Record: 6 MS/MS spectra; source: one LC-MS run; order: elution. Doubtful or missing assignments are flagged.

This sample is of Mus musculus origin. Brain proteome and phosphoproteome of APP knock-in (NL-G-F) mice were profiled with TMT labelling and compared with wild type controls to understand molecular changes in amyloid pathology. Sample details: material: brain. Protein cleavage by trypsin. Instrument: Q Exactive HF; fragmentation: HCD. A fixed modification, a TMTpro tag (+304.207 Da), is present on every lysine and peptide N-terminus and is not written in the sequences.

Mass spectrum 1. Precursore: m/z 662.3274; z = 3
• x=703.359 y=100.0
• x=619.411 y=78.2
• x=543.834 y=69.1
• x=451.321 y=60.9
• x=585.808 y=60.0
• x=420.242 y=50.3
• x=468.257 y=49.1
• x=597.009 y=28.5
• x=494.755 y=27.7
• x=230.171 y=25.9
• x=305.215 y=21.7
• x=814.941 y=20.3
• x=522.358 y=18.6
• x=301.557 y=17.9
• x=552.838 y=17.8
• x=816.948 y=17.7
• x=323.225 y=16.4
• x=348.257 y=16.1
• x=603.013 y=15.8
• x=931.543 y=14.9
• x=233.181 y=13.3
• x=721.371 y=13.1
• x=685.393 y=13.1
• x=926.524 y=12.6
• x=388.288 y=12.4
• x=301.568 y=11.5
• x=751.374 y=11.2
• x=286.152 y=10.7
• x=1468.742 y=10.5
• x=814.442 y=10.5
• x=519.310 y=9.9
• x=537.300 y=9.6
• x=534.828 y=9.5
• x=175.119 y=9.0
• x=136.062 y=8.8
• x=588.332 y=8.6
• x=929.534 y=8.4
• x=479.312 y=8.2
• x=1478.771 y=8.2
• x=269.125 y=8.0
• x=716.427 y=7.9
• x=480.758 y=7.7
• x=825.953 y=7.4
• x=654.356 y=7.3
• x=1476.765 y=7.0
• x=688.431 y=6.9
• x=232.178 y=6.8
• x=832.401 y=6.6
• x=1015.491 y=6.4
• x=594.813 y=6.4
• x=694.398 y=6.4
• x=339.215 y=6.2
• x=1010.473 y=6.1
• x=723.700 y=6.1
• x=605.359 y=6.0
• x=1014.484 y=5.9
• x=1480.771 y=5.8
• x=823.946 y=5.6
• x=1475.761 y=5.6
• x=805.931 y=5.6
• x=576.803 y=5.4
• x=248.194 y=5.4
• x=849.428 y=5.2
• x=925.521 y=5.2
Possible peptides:
  DVS[Phospho]DERLS[Phospho]PAK, probability 99%
Elemental formula: C66[13C]14H137N17[15N]4O32P2 | Calculated mass: 1983.9565 Da | Mass error: +2.0 ppm | Explained intensity: 44% | Backbone bonds with an ion: 5 of 10 | Protein match: Microtubule-associated protein 1B (Map1b, P14873) | Organism: Mus musculus
Explained peaks:
• x=703.359 y=100.0 <b4-H3PO4+>
• x=619.411 y=78.2 <y3+>
• x=543.834 y=69.1 <y7-H3PO4++>
• x=451.321 y=60.9 <y1+>
• x=585.808 y=60.0 <?>
• x=420.242 y=50.3 <b1+>
• x=468.257 y=49.1 <?>
• x=597.009 y=28.5 <?>
• x=494.755 y=27.7 <b6-H3PO4++>
• x=230.171 y=25.9 <?>
• x=305.215 y=21.7 <cleaved tag>
• x=814.941 y=20.3 <?>
• x=522.358 y=18.6 <y2+>
• x=301.557 y=17.9 <?>
• x=552.838 y=17.8 <?>
• x=816.948 y=17.7 <?>
• x=323.225 y=16.4 <?>
• x=348.257 y=16.1 <?>
• x=603.013 y=15.8 <?>
• x=931.543 y=14.9 <?>
• x=233.181 y=13.3 <?>
• x=721.371 y=13.1 <?>
• x=685.393 y=13.1 <?>
• x=926.524 y=12.6 <?>
• x=388.288 y=12.4 <?>
• x=301.568 y=11.5 <?>
• x=751.374 y=11.2 <?>
• x=286.152 y=10.7 <int(ER)>
• x=1468.742 y=10.5 <?>
• x=814.442 y=10.5 <?>
• x=519.310 y=9.9 <b2+>
• x=537.300 y=9.6 <?>
• x=534.828 y=9.5 <?>
• x=175.119 y=9.0 <?>
• x=136.062 y=8.8 <?>
• x=588.332 y=8.6 <b3-H3PO4+>
• x=929.534 y=8.4 <?>
• x=479.312 y=8.2 <y6-H3PO4++>
• x=1478.771 y=8.2 <?>
• x=269.125 y=8.0 <?>
• x=716.427 y=7.9 <?>
• x=480.758 y=7.7 <?>
• x=825.953 y=7.4 <?>
• x=654.356 y=7.3 <?>
• x=1476.765 y=7.0 <?>
• x=688.431 y=6.9 <y4-H3PO4+>
• x=232.178 y=6.8 <?>
• x=832.401 y=6.6 <b5-H3PO4+>
• x=1015.491 y=6.4 <?>
• x=594.813 y=6.4 <?>
• x=694.398 y=6.4 <?>
• x=339.215 y=6.2 <?>
• x=1010.473 y=6.1 <?>
• x=723.700 y=6.1 <?>
• x=605.359 y=6.0 <?>
• x=1014.484 y=5.9 <?>
• x=1480.771 y=5.8 <?>
• x=823.946 y=5.6 <?>
• x=1475.761 y=5.6 <?>
• x=805.931 y=5.6 <?>
• x=576.803 y=5.4 <?>
• x=248.194 y=5.4 <?>
• x=849.428 y=5.2 <?>
• x=925.521 y=5.2 <?>

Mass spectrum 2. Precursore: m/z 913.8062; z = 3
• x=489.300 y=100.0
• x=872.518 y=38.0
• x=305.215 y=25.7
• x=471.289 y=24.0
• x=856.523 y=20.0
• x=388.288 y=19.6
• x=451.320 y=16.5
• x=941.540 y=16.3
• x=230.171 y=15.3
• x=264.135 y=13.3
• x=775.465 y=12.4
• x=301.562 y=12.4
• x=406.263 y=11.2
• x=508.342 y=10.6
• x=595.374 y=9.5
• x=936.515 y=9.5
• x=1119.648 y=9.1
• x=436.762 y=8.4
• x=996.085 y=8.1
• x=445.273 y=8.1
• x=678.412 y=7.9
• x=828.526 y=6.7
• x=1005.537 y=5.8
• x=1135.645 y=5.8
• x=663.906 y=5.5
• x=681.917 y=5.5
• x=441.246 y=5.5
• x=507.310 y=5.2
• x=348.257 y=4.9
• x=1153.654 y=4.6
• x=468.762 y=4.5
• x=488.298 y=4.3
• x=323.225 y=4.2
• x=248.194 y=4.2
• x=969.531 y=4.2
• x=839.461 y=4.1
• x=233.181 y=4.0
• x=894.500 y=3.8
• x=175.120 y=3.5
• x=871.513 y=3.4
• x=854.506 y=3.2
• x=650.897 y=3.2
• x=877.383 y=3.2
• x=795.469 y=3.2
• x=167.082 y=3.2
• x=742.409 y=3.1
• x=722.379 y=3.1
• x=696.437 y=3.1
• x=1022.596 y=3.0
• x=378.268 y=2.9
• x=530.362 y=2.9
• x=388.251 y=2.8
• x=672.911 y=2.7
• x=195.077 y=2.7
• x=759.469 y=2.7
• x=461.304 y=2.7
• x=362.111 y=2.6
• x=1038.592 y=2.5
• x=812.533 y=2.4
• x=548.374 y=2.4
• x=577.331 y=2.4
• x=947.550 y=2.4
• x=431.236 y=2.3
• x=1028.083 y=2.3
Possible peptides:
  TT[Phospho]PPTQKPPS[Phospho]PPM[Oxidation]SGK, probability 50%
  TTPPT[Phospho]QKPPS[Phospho]PPM[Oxidation]SGK, probability 45%
Protein match: Abl interactor 2 (Abi2, P62484) | Organism: Mus musculus
Explained peaks (best match):
• x=489.300 y=100.0 <b2-H3PO4+>
• x=872.518 y=38.0 <y6-CH4SO+>
• x=305.215 y=25.7 <cleaved tag>
• x=471.289 y=24.0 <?>
• x=856.523 y=20.0 <int(PPTQK)>
• x=388.288 y=19.6 <?>
• x=451.320 y=16.5 <y1+>
• x=941.540 y=16.3 <?>
• x=230.171 y=15.3 <?>
• x=264.135 y=13.3 <?>
• x=775.465 y=12.4 <y5-CH4SO+>
• x=301.562 y=12.4 <?>
• x=406.263 y=11.2 <b1+>
• x=508.342 y=10.6 <y2+>
• x=595.374 y=9.5 <y3+>
• x=936.515 y=9.5 <y6+>
• x=1119.648 y=9.1 <?>
• x=436.762 y=8.4 <y6-CH4SO++>
• x=996.085 y=8.1 <?>
• x=445.273 y=8.1 <?>
• x=678.412 y=7.9 <y4-CH4SO+>
• x=828.526 y=6.7 <?>
• x=1005.537 y=5.8 <y7-H3PO4+>
• x=1135.645 y=5.8 <?>
• x=663.906 y=5.5 <?>
• x=681.917 y=5.5 <?>
• x=441.246 y=5.5 <?>
• x=507.310 y=5.2 <?>
• x=348.257 y=4.9 <?>
• x=1153.654 y=4.6 <?>
• x=468.762 y=4.5 <y6++>
• x=488.298 y=4.3 <?>
• x=323.225 y=4.2 <?>
• x=248.194 y=4.2 <?>
• x=969.531 y=4.2 <?>
• x=839.461 y=4.1 <y5+>
• x=233.181 y=4.0 <?>
• x=894.500 y=3.8 <?>
• x=175.120 y=3.5 <?>
• x=871.513 y=3.4 <?>
• x=854.506 y=3.2 <?>
• x=650.897 y=3.2 <?>
• x=877.383 y=3.2 <?>
• x=795.469 y=3.2 <?>
• x=167.082 y=3.2 <?>
• x=742.409 y=3.1 <y4+>
• x=722.379 y=3.1 <?>
• x=696.437 y=3.1 <?>
• x=1022.596 y=3.0 <?>
• x=378.268 y=2.9 <a1+>
• x=530.362 y=2.9 <?>
• x=388.251 y=2.8 <?>
• x=672.911 y=2.7 <b7-H3PO4++>
• x=195.077 y=2.7 <?>
• x=759.469 y=2.7 <int(PTQK)>
• x=461.304 y=2.7 <?>
• x=362.111 y=2.6 <int(PPS[Phospho])>
• x=1038.592 y=2.5 <?>
• x=812.533 y=2.4 <?>
• x=548.374 y=2.4 <?>
• x=577.331 y=2.4 <?>
• x=947.550 y=2.4 <?>
• x=431.236 y=2.3 <?>
• x=1028.083 y=2.3 <y14-H3PO4++>

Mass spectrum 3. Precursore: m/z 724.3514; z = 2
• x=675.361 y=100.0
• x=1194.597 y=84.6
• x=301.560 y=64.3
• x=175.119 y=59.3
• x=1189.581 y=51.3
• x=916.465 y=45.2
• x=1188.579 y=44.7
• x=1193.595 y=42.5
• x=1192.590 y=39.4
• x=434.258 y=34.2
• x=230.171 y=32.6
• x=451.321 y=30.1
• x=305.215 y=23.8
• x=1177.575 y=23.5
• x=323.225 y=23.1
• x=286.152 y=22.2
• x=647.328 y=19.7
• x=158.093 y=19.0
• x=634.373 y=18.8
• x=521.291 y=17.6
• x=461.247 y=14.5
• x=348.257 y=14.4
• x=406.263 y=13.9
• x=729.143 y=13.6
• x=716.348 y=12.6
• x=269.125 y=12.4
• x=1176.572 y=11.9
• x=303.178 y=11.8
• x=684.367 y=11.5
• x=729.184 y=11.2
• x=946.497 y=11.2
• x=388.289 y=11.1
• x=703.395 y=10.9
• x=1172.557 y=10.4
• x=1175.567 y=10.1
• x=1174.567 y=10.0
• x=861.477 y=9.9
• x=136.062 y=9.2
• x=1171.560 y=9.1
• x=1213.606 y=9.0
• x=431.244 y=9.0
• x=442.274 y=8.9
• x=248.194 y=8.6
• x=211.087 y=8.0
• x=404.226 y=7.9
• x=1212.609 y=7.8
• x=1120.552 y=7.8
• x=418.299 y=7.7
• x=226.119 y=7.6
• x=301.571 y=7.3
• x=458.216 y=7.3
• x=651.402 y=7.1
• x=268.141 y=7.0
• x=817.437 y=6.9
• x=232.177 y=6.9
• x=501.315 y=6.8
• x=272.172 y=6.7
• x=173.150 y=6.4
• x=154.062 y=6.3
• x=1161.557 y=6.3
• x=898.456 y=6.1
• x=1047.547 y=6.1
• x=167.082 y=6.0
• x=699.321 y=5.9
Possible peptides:
  ESLS[Phospho]WGTQR, probability 99%
Elemental formula: C53[13C]7H96N15[15N]2O22P | Calculated mass: 1446.6829 Da | Mass error: +3.7 ppm | Explained intensity: 37% | Backbone bonds with an ion: 8 of 8 | Protein match: Voltage-dependent N-type calcium channel subunit alpha-1B (Cacna1b, O55017) | Organism: Mus musculus
Explained peaks:
• x=675.361 y=100.0 <p-H3PO4++>
• x=1194.597 y=84.6 <?>
• x=301.560 y=64.3 <?>
• x=175.119 y=59.3 <y1+>
• x=1189.581 y=51.3 <?>
• x=916.465 y=45.2 <y8-H3PO4+>
• x=1188.579 y=44.7 <?>
• x=1193.595 y=42.5 <?>
• x=1192.590 y=39.4 <?>
• x=434.258 y=34.2 <b1+>
• x=230.171 y=32.6 <?>
• x=451.321 y=30.1 <?>
• x=305.215 y=23.8 <cleaved tag>
• x=1177.575 y=23.5 <?>
• x=323.225 y=23.1 <?>
• x=286.152 y=22.2 <y2-NH3+>
• x=647.328 y=19.7 <y5+>
• x=158.093 y=19.0 <y1-NH3+>
• x=634.373 y=18.8 <b3+>
• x=521.291 y=17.6 <b2+>
• x=461.247 y=14.5 <y4+>
• x=348.257 y=14.4 <?>
• x=406.263 y=13.9 <a1+>
• x=729.143 y=13.6 <?>
• x=716.348 y=12.6 <y6-H3PO4+>
• x=269.125 y=12.4 <?>
• x=1176.572 y=11.9 <?>
• x=303.178 y=11.8 <y2+>
• x=684.367 y=11.5 <?>
• x=729.184 y=11.2 <?>
• x=946.497 y=11.2 <b6-H3PO4+>
• x=388.289 y=11.1 <?>
• x=703.395 y=10.9 <b4-H3PO4+>
• x=1172.557 y=10.4 <?>
• x=1175.567 y=10.1 <?>
• x=1174.567 y=10.0 <?>
• x=861.477 y=9.9 <?>
• x=136.062 y=9.2 <?>
• x=1171.560 y=9.1 <?>
• x=1213.606 y=9.0 <?>
• x=431.244 y=9.0 <?>
• x=442.274 y=8.9 <?>
• x=248.194 y=8.6 <?>
• x=211.087 y=8.0 <?>
• x=404.226 y=7.9 <y3+>
• x=1212.609 y=7.8 <?>
• x=1120.552 y=7.8 <?>
• x=418.299 y=7.7 <?>
• x=226.119 y=7.6 <?>
• x=301.571 y=7.3 <?>
• x=458.216 y=7.3 <?>
• x=651.402 y=7.1 <?>
• x=268.141 y=7.0 <?>
• x=817.437 y=6.9 <?>
• x=232.177 y=6.9 <?>
• x=501.315 y=6.8 <?>
• x=272.172 y=6.7 <?>
• x=173.150 y=6.4 <?>
• x=154.062 y=6.3 <?>
• x=1161.557 y=6.3 <?>
• x=898.456 y=6.1 <?>
• x=1047.547 y=6.1 <b7-H3PO4+>
• x=167.082 y=6.0 <?>
• x=699.321 y=5.9 <?>

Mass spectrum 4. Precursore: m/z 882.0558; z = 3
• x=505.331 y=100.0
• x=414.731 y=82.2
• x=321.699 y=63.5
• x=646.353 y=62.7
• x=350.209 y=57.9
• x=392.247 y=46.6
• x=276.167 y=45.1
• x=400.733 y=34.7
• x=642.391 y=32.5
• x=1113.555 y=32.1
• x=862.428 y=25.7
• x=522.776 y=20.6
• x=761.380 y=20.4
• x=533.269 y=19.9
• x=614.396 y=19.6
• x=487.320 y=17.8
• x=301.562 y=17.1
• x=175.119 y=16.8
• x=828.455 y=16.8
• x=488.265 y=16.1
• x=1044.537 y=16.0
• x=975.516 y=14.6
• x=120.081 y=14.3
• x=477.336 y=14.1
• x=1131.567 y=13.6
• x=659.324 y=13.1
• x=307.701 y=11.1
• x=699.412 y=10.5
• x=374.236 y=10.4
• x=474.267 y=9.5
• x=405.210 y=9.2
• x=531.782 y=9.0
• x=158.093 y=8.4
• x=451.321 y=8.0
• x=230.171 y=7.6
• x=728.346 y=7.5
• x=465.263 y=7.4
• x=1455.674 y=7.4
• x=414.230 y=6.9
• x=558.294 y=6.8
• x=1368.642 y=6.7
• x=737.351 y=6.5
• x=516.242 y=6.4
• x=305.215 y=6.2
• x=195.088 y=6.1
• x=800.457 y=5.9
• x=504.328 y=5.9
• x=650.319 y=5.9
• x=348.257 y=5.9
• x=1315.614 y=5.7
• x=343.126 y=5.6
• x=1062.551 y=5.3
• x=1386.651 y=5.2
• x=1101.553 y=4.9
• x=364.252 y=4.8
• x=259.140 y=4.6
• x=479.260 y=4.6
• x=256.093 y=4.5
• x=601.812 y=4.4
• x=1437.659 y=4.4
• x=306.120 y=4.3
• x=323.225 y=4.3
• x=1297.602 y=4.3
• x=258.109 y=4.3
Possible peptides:
  SLHGEFS[Phospho]ASDS[Phospho]SLTDIQETR, probability 65%
  SLHGEFSAS[Phospho]DSS[Phospho]LTDIQETR, probability 25%
  SLHGEFSAS[Phospho]DSSLT[Phospho]DIQETR, probability 5%
Protein match: Signal-induced proliferation-associated 1-like protein 1 (Sipa1l1, Q8C0T5) | Organism: Mus musculus
Explained peaks (best match):
• x=505.331 y=100.0 <b2+>
• x=414.731 y=82.2 <b5++>
• x=321.699 y=63.5 <b3++>
• x=646.353 y=62.7 <y5+>
• x=350.209 y=57.9 <b4++>
• x=392.247 y=46.6 <b1+>
• x=276.167 y=45.1 <y2+>
• x=400.733 y=34.7 <?>
• x=642.391 y=32.5 <b3+>
• x=1113.555 y=32.1 <?>
• x=862.428 y=25.7 <y7+>
• x=522.776 y=20.6 <b7-H3PO4++>
• x=761.380 y=20.4 <y6+>
• x=533.269 y=19.9 <y4+>
• x=614.396 y=19.6 <a3+>
• x=487.320 y=17.8 <b2-H2O+>
• x=301.562 y=17.1 <?>
• x=175.119 y=16.8 <y1+>
• x=828.455 y=16.8 <b5+>
• x=488.265 y=16.1 <b6++>
• x=1044.537 y=16.0 <b7-H3PO4+>
• x=975.516 y=14.6 <b6+>
• x=120.081 y=14.3 <immonium F>
• x=477.336 y=14.1 <a2+>
• x=1131.567 y=13.6 <y10-H3PO4+>
• x=659.324 y=13.1 <b10-H3PO4++>
• x=307.701 y=11.1 <?>
• x=699.412 y=10.5 <b4+>
• x=374.236 y=10.4 <?>
• x=474.267 y=9.5 <?>
• x=405.210 y=9.2 <y3+>
• x=531.782 y=9.0 <?>
• x=158.093 y=8.4 <y1-NH3+>
• x=451.321 y=8.0 <?>
• x=230.171 y=7.6 <?>
• x=728.346 y=7.5 <?>
• x=465.263 y=7.4 <?>
• x=1455.674 y=7.4 <?>
• x=414.230 y=6.9 <?>
• x=558.294 y=6.8 <b8-H3PO4++>
• x=1368.642 y=6.7 <?>
• x=737.351 y=6.5 <?>
• x=516.242 y=6.4 <y4-NH3+>
• x=305.215 y=6.2 <cleaved tag>
• x=195.088 y=6.1 <int(HG)>
• x=800.457 y=5.9 <a5+>
• x=504.328 y=5.9 <?>
• x=650.319 y=5.9 <?>
• x=348.257 y=5.9 <?>
• x=1315.614 y=5.7 <?>
• x=343.126 y=5.6 <?>
• x=1062.551 y=5.3 <y9+>
• x=1386.651 y=5.2 <?>
• x=1101.553 y=4.9 <?>
• x=364.252 y=4.8 <a1+>
• x=259.140 y=4.6 <y2-NH3+>
• x=479.260 y=4.6 <b6-H2O++>
• x=256.093 y=4.5 <?>
• x=601.812 y=4.4 <b9-H3PO4++>
• x=1437.659 y=4.4 <?>
• x=306.120 y=4.3 <?>
• x=323.225 y=4.3 <?>
• x=1297.602 y=4.3 <?>
• x=258.109 y=4.3 <int(QE)>

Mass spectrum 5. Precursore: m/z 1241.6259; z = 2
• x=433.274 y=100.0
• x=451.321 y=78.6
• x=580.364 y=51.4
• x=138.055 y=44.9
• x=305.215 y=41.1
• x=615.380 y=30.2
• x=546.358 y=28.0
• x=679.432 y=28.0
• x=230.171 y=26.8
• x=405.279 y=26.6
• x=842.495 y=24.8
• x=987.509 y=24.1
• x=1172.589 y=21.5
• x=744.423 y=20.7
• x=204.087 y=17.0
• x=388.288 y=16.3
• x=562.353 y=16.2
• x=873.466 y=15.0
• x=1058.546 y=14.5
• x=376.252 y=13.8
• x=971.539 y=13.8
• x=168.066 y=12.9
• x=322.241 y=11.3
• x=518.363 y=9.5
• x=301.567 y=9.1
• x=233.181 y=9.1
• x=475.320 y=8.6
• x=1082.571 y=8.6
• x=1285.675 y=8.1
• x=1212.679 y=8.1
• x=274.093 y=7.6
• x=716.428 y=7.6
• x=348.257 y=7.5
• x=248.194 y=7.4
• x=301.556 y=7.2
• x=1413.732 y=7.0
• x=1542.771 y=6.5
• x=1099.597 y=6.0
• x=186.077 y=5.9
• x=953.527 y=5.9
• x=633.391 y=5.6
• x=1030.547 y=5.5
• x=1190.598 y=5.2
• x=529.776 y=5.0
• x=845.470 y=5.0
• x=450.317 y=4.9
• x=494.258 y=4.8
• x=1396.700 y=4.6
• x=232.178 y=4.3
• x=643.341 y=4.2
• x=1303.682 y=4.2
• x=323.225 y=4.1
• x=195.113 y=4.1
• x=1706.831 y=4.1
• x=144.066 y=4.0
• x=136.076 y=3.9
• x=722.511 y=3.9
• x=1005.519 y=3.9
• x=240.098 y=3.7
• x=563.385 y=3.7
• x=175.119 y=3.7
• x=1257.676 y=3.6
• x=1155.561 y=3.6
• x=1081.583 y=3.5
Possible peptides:
  QLS[Phospho]EENANLQEYVEK, probability 99%
Elemental formula: C92[13C]14H171N22[15N]4O39P | Calculated mass: 2481.2285 Da | Mass error: +3.5 ppm | Explained intensity: 66% | Backbone bonds with an ion: 9 of 14 | Protein match: Microtubule-associated tumor suppressor candidate 2 homolog (Mtus2, Q3UHD3) | Organism: Mus musculus
Explained peaks:
• x=433.274 y=100.0 <b1+>
• x=451.321 y=78.6 <y1+>
• x=580.364 y=51.4 <y2+>
• x=138.055 y=44.9 <?>
• x=305.215 y=41.1 <cleaved tag>
• x=615.380 y=30.2 <b3-H3PO4+>
• x=546.358 y=28.0 <b2+>
• x=679.432 y=28.0 <y3+>
• x=230.171 y=26.8 <?>
• x=405.279 y=26.6 <a1+>
• x=842.495 y=24.8 <y4+>
• x=987.509 y=24.1 <b6-H3PO4+>
• x=1172.589 y=21.5 <b8-H3PO4+>
• x=744.423 y=20.7 <b4-H3PO4+>
• x=204.087 y=17.0 <?>
• x=388.288 y=16.3 <?>
• x=562.353 y=16.2 <y2-H2O+>
• x=873.466 y=15.0 <b5-H3PO4+>
• x=1058.546 y=14.5 <b7-H3PO4+>
• x=376.252 y=13.8 <?>
• x=971.539 y=13.8 <y5+>
• x=168.066 y=12.9 <?>
• x=322.241 y=11.3 <?>
• x=518.363 y=9.5 <a2+>
• x=301.567 y=9.1 <?>
• x=233.181 y=9.1 <?>
• x=475.320 y=8.6 <?>
• x=1082.571 y=8.6 <y6-NH3+>
• x=1285.675 y=8.1 <b9-H3PO4+>
• x=1212.679 y=8.1 <y7+>
• x=274.093 y=7.6 <?>
• x=716.428 y=7.6 <?>
• x=348.257 y=7.5 <?>
• x=248.194 y=7.4 <?>
• x=301.556 y=7.2 <?>
• x=1413.732 y=7.0 <b10-H3PO4+>
• x=1542.771 y=6.5 <b11-H3PO4+>
• x=1099.597 y=6.0 <y6+>
• x=186.077 y=5.9 <?>
• x=953.527 y=5.9 <y5-H2O+>
• x=633.391 y=5.6 <?>
• x=1030.547 y=5.5 <?>
• x=1190.598 y=5.2 <?>
• x=529.776 y=5.0 <?>
• x=845.470 y=5.0 <?>
• x=450.317 y=4.9 <?>
• x=494.258 y=4.8 <?>
• x=1396.700 y=4.6 <?>
• x=232.178 y=4.3 <?>
• x=643.341 y=4.2 <?>
• x=1303.682 y=4.2 <?>
• x=323.225 y=4.1 <?>
• x=195.113 y=4.1 <?>
• x=1706.831 y=4.1 <?>
• x=144.066 y=4.0 <?>
• x=136.076 y=3.9 <immonium Y>
• x=722.511 y=3.9 <?>
• x=1005.519 y=3.9 <?>
• x=240.098 y=3.7 <?>
• x=563.385 y=3.7 <?>
• x=175.119 y=3.7 <?>
• x=1257.676 y=3.6 <?>
• x=1155.561 y=3.6 <?>
• x=1081.583 y=3.5 <y6-H2O+>

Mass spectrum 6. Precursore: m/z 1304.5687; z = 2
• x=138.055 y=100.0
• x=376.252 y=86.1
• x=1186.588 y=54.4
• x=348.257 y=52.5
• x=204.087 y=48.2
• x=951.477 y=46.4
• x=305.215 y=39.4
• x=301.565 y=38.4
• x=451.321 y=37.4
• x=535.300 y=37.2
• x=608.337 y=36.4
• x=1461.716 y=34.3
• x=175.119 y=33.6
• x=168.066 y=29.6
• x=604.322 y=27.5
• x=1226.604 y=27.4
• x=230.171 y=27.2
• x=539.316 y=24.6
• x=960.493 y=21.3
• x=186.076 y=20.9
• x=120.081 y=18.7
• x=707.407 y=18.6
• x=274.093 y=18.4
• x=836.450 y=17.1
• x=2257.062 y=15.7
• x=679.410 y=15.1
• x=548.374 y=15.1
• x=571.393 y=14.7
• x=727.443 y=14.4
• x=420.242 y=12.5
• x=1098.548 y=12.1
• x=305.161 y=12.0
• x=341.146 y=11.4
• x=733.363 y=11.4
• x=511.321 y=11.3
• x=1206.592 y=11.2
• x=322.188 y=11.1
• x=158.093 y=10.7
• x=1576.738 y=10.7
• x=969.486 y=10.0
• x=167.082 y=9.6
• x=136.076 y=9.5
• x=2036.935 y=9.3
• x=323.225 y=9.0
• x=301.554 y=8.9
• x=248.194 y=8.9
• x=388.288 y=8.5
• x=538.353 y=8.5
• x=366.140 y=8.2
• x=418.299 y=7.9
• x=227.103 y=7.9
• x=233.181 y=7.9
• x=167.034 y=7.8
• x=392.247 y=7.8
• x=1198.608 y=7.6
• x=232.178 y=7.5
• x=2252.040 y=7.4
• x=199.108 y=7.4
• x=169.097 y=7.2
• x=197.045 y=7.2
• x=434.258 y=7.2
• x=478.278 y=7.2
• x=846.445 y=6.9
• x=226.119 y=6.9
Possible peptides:
  AYS[Phospho]VEDFQPENLES[Phospho]GGVFR, probability 99%
Elemental formula: C103[13C]7H165N25[15N]2O42P2 | Calculated mass: 2607.1256 Da | Mass error: -1.1 ppm | Explained intensity: 55% | Backbone bonds with an ion: 6 of 18 | Protein match: Somatostatin receptor type 1 (Sstr1, P30873) | Organism: Mus musculus
Explained peaks:
• x=138.055 y=100.0 <?>
• x=376.252 y=86.1 <b1+>
• x=1186.588 y=54.4 <y11-H3PO4+>
• x=348.257 y=52.5 <a1+>
• x=204.087 y=48.2 <?>
• x=951.477 y=46.4 <b6-H3PO4+>
• x=305.215 y=39.4 <cleaved tag>
• x=301.565 y=38.4 <?>
• x=451.321 y=37.4 <?>
• x=535.300 y=37.2 <y5+>
• x=608.337 y=36.4 <b3-H3PO4+>
• x=1461.716 y=34.3 <y13-H3PO4+>
• x=175.119 y=33.6 <y1+>
• x=168.066 y=29.6 <?>
• x=604.322 y=27.5 <y6-H3PO4+>
• x=1226.604 y=27.4 <b8-H3PO4+>
• x=230.171 y=27.2 <?>
• x=539.316 y=24.6 <b2+>
• x=960.493 y=21.3 <y9-H3PO4+>
• x=186.076 y=20.9 <?>
• x=120.081 y=18.7 <immonium F>
• x=707.407 y=18.6 <b4-H3PO4+>
• x=274.093 y=18.4 <?>
• x=836.450 y=17.1 <b5-H3PO4+>
• x=2257.062 y=15.7 <?>
• x=679.410 y=15.1 <?>
• x=548.374 y=15.1 <?>
• x=571.393 y=14.7 <?>
• x=727.443 y=14.4 <?>
• x=420.242 y=12.5 <?>
• x=1098.548 y=12.1 <b7-H3PO4+>
• x=305.161 y=12.0 <y2-NH3+>
• x=341.146 y=11.4 <int(PEN)>
• x=733.363 y=11.4 <y7-H3PO4+>
• x=511.321 y=11.3 <a2+>
• x=1206.592 y=11.2 <?>
• x=322.188 y=11.1 <y2+>
• x=158.093 y=10.7 <y1-NH3+>
• x=1576.738 y=10.7 <y14-H3PO4+>
• x=969.486 y=10.0 <?>
• x=167.082 y=9.6 <?>
• x=136.076 y=9.5 <immonium Y>
• x=2036.935 y=9.3 <?>
• x=323.225 y=9.0 <?>
• x=301.554 y=8.9 <?>
• x=248.194 y=8.9 <?>
• x=388.288 y=8.5 <?>
• x=538.353 y=8.5 <?>
• x=366.140 y=8.2 <?>
• x=418.299 y=7.9 <?>
• x=227.103 y=7.9 <int(PE)>
• x=233.181 y=7.9 <?>
• x=167.034 y=7.8 <?>
• x=392.247 y=7.8 <?>
• x=1198.608 y=7.6 <?>
• x=232.178 y=7.5 <?>
• x=2252.040 y=7.4 <?>
• x=199.108 y=7.4 <int(PE-CO)>
• x=169.097 y=7.2 <?>
• x=197.045 y=7.2 <?>
• x=434.258 y=7.2 <?>
• x=478.278 y=7.2 <y4+>
• x=846.445 y=6.9 <y8-H3PO4+>
• x=226.119 y=6.9 <int(QP)>